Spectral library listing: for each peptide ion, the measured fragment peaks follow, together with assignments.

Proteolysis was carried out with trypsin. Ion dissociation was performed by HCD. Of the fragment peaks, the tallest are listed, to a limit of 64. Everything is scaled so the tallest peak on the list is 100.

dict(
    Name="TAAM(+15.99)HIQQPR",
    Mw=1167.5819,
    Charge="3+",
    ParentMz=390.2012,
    masses=[120.081,126.919,126.929,127.086,129.102,138.055,138.066,143.081,145.097,147.113,155.081,173.092,175.119,196.829,196.849,202.052,219.079,221.103,223.155,251.150,255.145,263.148,272.171,274.129,292.140,313.509,319.692,356.137,381.711,388.230,400.231,422.723,427.174,431.234,441.229,449.238,453.240,463.236,466.756,498.756,502.275,511.264,528.290,534.275,540.257,641.374,778.433],
    heights=[4,4,4,10,20,16,3,3,100,4,8,32,4,4,5,3,4,3,9,4,4,3,20,2,8,2,2,9,3,4,15,3,4,19,4,11,2,20,46,37,33,3,64,29,3,52,51],
    ion=["","","","","","","","AA internal","a2","","b2-H2O","b2","y1","","","","AM(+15.99) internal","","HI-CO internal","HI internal","y2-NH3","","y2","","","","","AM(+15.99)H internal","","","y3","","AAM(+15.99)H internal","","","","","y7^2","y8-CH4SO^2","y8^2","y9-CH4SO^2","y4-NH3","y4","y9^2","","y5","y6"]
)
Chance of being right: 99%

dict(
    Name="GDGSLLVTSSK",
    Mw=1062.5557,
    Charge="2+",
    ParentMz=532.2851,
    masses=[127.050,127.200,129.102,143.118,145.061,147.112,171.112,173.056,173.128,175.119,185.091,190.053,198.974,199.107,201.123,212.064,213.086,223.108,230.077,234.145,240.133,253.094,254.076,258.145,271.104,272.088,281.088,284.124,286.140,299.098,303.432,305.081,314.134,317.110,321.177,366.179,367.160,384.191,385.170,394.172,404.216,412.181,422.223,472.207,481.222,514.279,515.288,521.293,525.264,591.286,634.375,678.317,687.349,747.463,749.354,776.402,777.395,834.490,864.386,891.513],
    heights=[30,7,15,17,18,13,28,37,4,17,4,7,6,12,13,4,23,4,8,22,12,7,4,7,25,7,18,12,5,22,7,4,14,5,32,5,7,10,6,7,4,14,55,4,30,4,4,69,5,45,100,25,5,53,32,5,13,16,38,33],
    ion=["","","y1-H2O","","a2","y1","","b2","SL-CO internal","","","","","","SL internal","b3-H2O","","","b3","y2","GSL-H2O internal","","","GSL internal","","","","","","b4-H2O","","","","b4","y3","","","","","","y4-H2O","b5-H2O","y4","","","","","y5","b6-H2O","","y6","","","y7","","","","y8","","y9"]
)
Chance of being right: 99%

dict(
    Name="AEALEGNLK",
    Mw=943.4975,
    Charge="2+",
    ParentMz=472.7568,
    masses=[120.081,126.934,129.102,130.087,136.064,136.076,145.097,147.113,155.082,157.133,159.076,159.112,169.133,173.092,173.128,175.119,185.129,185.165,187.107,193.097,197.130,201.087,201.122,213.159,215.139,229.118,242.149,243.134,260.197,272.124,272.171,283.105,283.143,286.139,301.113,333.178,343.163,357.212,371.727,379.208,431.260,456.255,485.234,504.281,542.293,546.327,560.304,586.332,587.334,598.319,633.341,650.356,673.386,727.398,731.372,744.426,757.402,758.387,759.386,771.407,781.335,782.349,855.455,873.473],
    heights=[25,6,36,12,3,67,8,26,26,20,6,12,3,100,6,19,10,16,3,3,5,89,9,7,7,2,3,6,15,30,3,3,6,3,6,3,3,3,11,3,33,6,3,9,6,6,53,3,6,3,3,4,34,3,9,94,3,3,6,7,13,3,3,2],
    ion=["","","y1-H2O","y1-NH3","","","","y1","","AL-CO internal","","","","a2","","","AL internal","","","","","b2","","","LE-CO internal","","","LE internal","y2","b3","","EGN-H2O internal","","","EGN internal","","","y3-NH3","","","y4","","","","y5-H2O","","y5","","","","","","y6","y7-NH3","","y7","","","","","","","y8-H2O","y8"]
)
Chance of being right: 99%

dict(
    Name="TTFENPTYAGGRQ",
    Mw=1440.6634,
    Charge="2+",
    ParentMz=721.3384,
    masses=[120.081,126.928,126.940,129.103,130.086,147.112,175.108,185.092,200.139,203.102,228.133,230.113,249.123,276.326,277.119,288.133,311.169,329.181,332.160,360.197,391.158,417.221,425.213,461.231,479.209,482.232,488.257,560.307,576.242,581.796,593.256,651.316,688.357,688.847,712.334,752.363,759.394,831.403,849.421,870.425,887.454,963.466,986.526,1074.483,1075.464,1092.494,1114.561,1215.621,1239.560],
    heights=[25,6,2,13,3,2,8,10,18,9,10,4,9,2,14,2,3,3,16,2,8,18,9,3,7,3,24,4,2,2,3,12,3,3,3,10,10,4,100,4,12,32,14,3,2,16,4,8,10],
    ion=["imm. F","","","","","","a2","b2-H2O","","b2","","","TF internal","","FE internal","","","","b3-H2O","y3","FEN internal","y4","y8^2","","b4","y9^2","y5","","b5-NH3","","b5","y6","","","p-H2O^2","y7","","y8-H2O","y8","","","y9","","y10-H2O","y10-NH3","y10","","","y11"]
)
Chance of being right: 99%

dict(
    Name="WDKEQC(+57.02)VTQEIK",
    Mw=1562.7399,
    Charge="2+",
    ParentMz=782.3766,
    masses=[129.102,130.086,136.075,147.112,159.091,175.118,185.091,201.122,226.117,235.091,244.128,244.165,245.076,258.108,260.197,285.086,302.112,303.434,314.131,332.144,359.155,371.227,389.239,413.182,430.209,472.242,517.294,531.265,537.257,541.235,559.250,618.346,623.307,631.822,652.778,689.338,717.407,718.433,760.361,764.377,764.854,765.349,772.881,773.367,773.867,774.354,877.442,946.401,988.469,989.460,1003.436,1005.502,1006.492,1061.521,1116.514,1118.495,1134.547,1214.581,1231.618,1232.596,1262.624,1287.549,1304.569,1377.640],
    heights=[100,20,11,48,22,13,23,10,12,12,25,17,10,5,36,12,6,11,6,69,11,13,5,18,5,5,11,5,5,12,25,35,6,69,10,29,14,54,10,13,11,12,18,27,37,10,34,5,21,9,10,43,5,14,12,13,55,5,18,6,14,5,18,11],
    ion=["y1-H2O","y1-NH3","","y1","imm. W","","","VT internal","","","DK internal","","","EQ internal","y2","","b2","","","","TQE internal","y3-H2O","y3","b3-NH3","b3","TQEI internal","y4","","","b4-H2O","b4","y5","y10-NH3^2","y10^2","b10^2","y11^2","y6","","","","","","","p-H2O^2","p-NH3^2","","y7","b7","y8-NH3","","","y8","","","y9-H2O","","y9","","","","y10","b10-NH3","b10",""]
)
Chance of being right: 99%

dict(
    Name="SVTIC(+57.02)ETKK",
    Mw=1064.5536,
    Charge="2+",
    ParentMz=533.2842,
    masses=[127.195,129.102,130.086,136.076,147.113,159.113,173.128,175.119,183.077,187.108,187.144,200.103,201.124,215.139,218.149,221.085,225.044,229.118,230.149,239.094,260.197,270.145,275.208,288.155,293.110,299.061,346.246,355.238,365.171,376.254,383.227,391.132,407.154,440.234,479.766,480.256,488.759,489.771,492.273,500.282,500.785,505.298,511.778,515.269,520.244,524.277,570.301,649.295,665.329,674.383,720.334,751.437,778.411,805.368,821.375,826.463,837.444,849.364,854.445,861.442,865.477,879.460,892.418,920.419],
    heights=[3,37,18,7,24,100,2,3,10,31,18,16,10,7,7,3,7,3,2,17,2,10,8,9,2,7,2,2,7,3,3,3,2,18,8,2,6,2,3,8,40,3,3,3,3,10,4,3,40,2,3,3,18,3,3,3,11,14,2,3,19,76,2,7],
    ion=["","y1-H2O","y1-NH3","","y1","a2","VT-CO internal","","","b2","TI-CO internal","","VT internal","TI internal","","","","","TK internal","","","b3-H2O","y2","b3","","","","","","y3","b4-H2O","","","y7^2","","","","y8^2","","","","y4","","","","p-H2O^2","","","y5","","","","y6","","","","","","","y7-H2O","","y7","",""]
)
Chance of being right: 99%